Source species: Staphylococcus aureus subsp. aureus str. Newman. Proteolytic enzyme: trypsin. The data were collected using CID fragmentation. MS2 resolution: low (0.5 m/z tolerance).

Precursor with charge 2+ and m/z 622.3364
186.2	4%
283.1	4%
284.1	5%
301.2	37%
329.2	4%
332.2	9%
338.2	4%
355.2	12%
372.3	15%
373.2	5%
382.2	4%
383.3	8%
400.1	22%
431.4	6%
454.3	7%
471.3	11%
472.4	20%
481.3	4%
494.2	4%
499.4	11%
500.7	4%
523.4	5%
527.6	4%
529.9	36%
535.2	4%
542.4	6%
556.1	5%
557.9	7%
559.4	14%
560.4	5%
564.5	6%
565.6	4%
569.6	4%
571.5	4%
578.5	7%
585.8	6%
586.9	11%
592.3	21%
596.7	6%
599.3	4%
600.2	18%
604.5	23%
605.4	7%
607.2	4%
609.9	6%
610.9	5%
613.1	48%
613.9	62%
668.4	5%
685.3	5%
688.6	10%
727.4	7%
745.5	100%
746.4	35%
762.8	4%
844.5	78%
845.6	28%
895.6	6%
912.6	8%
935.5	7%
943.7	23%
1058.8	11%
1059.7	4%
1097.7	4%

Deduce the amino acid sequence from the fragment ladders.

The precursor ion (m/z 622.3364, charge 2+) has a neutral mass of 1242.658 Da.

We read the y series from the C-terminus, starting from water plus a proton (19.018):
y? 332.2: +313.2 = unidentified residues
y? 431.4: +99.2 = V
y? 559.4: +128.0 = K/Q
y? 688.6: +129.2 = E
y? 745.5: +56.9 = G
y? 844.5: +99.0 = V
y? 943.7: +99.2 = V
y? 1058.8: +115.1 = D
Delta (MH+ - last y): 184.9 = possibly A + N, or G + K/Q (order not shown)

The b series goes from the N-terminus, and its starting value is a proton (1.007):
b2 186.2: +185.2 = possibly A + N, or G + K/Q (order not shown)
b3 301.2: +115.0 = D
b4 400.1: +98.9 = V
b5 499.4: +99.3 = V
b? 685.3: +185.9 = possibly W, or A + D, or E + G, or S + V (order not shown)
b? 912.6: +227.3 = possibly A + R, or K/Q + V, or L/I + N (order not shown)
b? 1097.7: +185.1 = K(+57.02)
Beyond the last b ion, up to the whole peptide (MH+, less water): 128.0 = K/Q

That gives {185.2}DVVGE(K/Q)VK[+57.0215](K/Q); these steps do not settle the rest.

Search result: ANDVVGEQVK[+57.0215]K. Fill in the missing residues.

185.2 = AN (calculated 185.080)
The whole peptide comes to 1242.657 Da, against 1242.658 measured.

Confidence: probable
Fragment matches: y_6 at 745.5, y_7 at 844.5, prec-H2O²⁺ at 613.1, b_3 at 301.2, y_9²⁺ at 529.9, y_6 M+1 at 746.4, y_7 M+1 at 845.6, y_8 at 943.7, b_4 at 400.1, y_8²⁺ at 472.4, a_4 at 372.3, y_4 at 559.4, a_5 at 471.3, y_10²⁺ at 586.9, y_9 at 1058.8, b_5 at 499.4, y_5 at 688.6, y_2 at 332.2, b_9 at 912.6, b_4-NH3 at 383.3, y_6-H2O at 727.4, y_3 at 431.4, y_4-NH3 at 542.4, b_9-NH3 at 895.6, b_7 at 685.3, y_4 M+1 at 560.4, b_7-NH3 at 668.4, b_3-NH3 at 284.1, b_10 at 1097.7, y_9 M+1 at 1059.7, b_5-H2O at 481.3, b_4-H2O at 382.2, b_2 at 186.2, b_3-H2O at 283.1